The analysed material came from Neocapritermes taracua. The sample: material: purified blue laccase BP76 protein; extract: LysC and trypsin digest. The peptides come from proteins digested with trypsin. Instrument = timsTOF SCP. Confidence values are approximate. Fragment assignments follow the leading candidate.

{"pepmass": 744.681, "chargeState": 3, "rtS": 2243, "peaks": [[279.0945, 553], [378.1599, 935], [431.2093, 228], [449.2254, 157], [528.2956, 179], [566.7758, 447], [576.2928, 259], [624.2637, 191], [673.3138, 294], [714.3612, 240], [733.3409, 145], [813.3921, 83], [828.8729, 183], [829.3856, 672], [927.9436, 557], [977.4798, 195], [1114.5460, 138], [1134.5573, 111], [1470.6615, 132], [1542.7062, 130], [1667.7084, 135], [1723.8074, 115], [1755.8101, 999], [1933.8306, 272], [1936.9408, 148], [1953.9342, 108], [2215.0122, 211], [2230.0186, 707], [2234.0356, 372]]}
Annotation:
1755.8101: y15
378.1599: b3
927.9436: y16(2+)
279.0945: b2
566.7758: y9(2+)
673.3138: b6-17
576.2928: b5
714.3612: y5
977.4798: y17(2+)
828.8729: y14(2+)
528.2956: y4
1936.9408: y17-17
1114.5460: y9-18
1542.7062: y13
1953.9342: y17
Proposed sequence: YDVVVNAN[-17.0265]QNPGTYWIHMK - 10% / YDVVVNANQN[-17.0265]PGTYWIHMK - 10% / YDVVVNANQ[-17.0265]NPGTYWIHMK - 10% / YDVVVN[-17.0265]ANQNPGTYWIHMK - 10% / something unlisted - 60%
Measured neutral mass: 2231.021 Da